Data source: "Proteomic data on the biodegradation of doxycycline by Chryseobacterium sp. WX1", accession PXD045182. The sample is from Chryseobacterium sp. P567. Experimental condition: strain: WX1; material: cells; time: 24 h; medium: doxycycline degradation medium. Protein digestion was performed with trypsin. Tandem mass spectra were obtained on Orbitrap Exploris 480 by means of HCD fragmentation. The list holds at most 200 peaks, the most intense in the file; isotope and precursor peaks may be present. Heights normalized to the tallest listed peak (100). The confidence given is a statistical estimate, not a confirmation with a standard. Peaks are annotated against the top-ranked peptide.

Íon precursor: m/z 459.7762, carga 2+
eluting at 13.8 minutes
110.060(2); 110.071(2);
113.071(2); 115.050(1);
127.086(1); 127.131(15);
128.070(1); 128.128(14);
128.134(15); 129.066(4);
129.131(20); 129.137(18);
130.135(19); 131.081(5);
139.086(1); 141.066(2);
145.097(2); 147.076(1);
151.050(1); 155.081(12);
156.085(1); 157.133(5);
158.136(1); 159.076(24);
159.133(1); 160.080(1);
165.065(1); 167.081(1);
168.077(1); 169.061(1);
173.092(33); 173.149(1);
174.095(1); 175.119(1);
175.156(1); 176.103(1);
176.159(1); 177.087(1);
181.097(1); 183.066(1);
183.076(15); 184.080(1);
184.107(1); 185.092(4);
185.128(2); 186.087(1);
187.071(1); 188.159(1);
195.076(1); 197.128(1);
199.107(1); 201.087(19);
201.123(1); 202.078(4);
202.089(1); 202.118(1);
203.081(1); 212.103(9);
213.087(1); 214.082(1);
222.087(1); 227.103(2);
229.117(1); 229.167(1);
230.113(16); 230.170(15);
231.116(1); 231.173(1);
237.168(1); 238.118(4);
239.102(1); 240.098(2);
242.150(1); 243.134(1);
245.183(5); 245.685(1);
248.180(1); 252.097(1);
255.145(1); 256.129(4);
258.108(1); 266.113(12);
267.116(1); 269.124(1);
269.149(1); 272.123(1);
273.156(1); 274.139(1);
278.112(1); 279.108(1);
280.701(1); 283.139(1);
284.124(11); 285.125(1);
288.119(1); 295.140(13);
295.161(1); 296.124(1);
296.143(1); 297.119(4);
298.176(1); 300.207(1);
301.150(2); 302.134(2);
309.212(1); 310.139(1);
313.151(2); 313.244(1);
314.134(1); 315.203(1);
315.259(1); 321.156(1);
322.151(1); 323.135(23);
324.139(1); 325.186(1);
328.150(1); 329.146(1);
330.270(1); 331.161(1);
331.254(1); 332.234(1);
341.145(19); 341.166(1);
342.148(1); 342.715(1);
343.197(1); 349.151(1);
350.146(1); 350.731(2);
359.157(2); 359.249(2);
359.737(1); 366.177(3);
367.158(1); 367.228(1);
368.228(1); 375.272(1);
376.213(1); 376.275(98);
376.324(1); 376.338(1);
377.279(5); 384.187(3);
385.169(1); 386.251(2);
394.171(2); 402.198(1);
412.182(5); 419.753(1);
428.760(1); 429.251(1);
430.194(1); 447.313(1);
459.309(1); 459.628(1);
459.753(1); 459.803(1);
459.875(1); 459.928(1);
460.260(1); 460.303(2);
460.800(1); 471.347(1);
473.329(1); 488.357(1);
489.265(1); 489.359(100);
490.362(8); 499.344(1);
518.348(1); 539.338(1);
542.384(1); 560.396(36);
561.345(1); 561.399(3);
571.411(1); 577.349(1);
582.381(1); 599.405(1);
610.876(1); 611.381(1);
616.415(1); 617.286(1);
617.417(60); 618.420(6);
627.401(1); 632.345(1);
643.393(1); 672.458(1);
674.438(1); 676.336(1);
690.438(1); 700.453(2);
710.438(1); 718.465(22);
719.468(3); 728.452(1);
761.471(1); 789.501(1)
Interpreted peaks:
ion	m/z
reporter ion	127.131
reporter ion	128.128
reporter ion	128.134
internal GA	129.066
reporter ion	129.131
reporter ion	129.137
reporter ion	130.135
internal TG-CO	131.081
internal TG-H2O	141.066
internal AL-CO	157.133
internal AL-CO 13C	158.136
internal TG	159.076
internal TG 13C	160.080
a2	173.092
a2 13C	174.095
b2-H2O	183.076
b2-H2O 13C	184.080
internal AL	185.128
b2	201.087
b2 13C	202.089
internal ATG-H2O	212.103
internal ATG	230.113
whole tag	230.170
internal ATG 13C	231.116
whole tag 13C	231.173
internal GAL	242.150
a3	274.139
b3-H2O	284.124
b3-H2O 13C	285.125
internal ATGA	301.150
b3	302.134
y4++	309.212
a4	331.161
b4-H2O	341.145
b4-H2O 13C	342.148
internal TGAL	343.197
y5-H2O++	350.731
b4	359.157
y1-NH3	359.249
y5++	359.737
y1	376.275
y1 13C	377.279
y6-H2O++	386.251
a5	402.198
b5-H2O	412.182
b5	430.194
y2-H2O	471.347
y2	489.359
y2 13C	490.362
y3-H2O	542.384
y3	560.396
y3 13C	561.399
y4-H2O	599.405
y4	617.417
y4 13C	618.420
y5-H2O	700.453
y5	718.465
y5 13C	719.468
y6	789.501
Sequence: EATGALK(tmt)
Confidence in the match: 0.99
PTMs: a TMT 6/10/11-plex tag on K7
Monoisotopic mass: 917.5385 Da
Share of listed intensity explained: 78%
Cleavages seen: 6 of 6
Neutral mass: 917.538 Da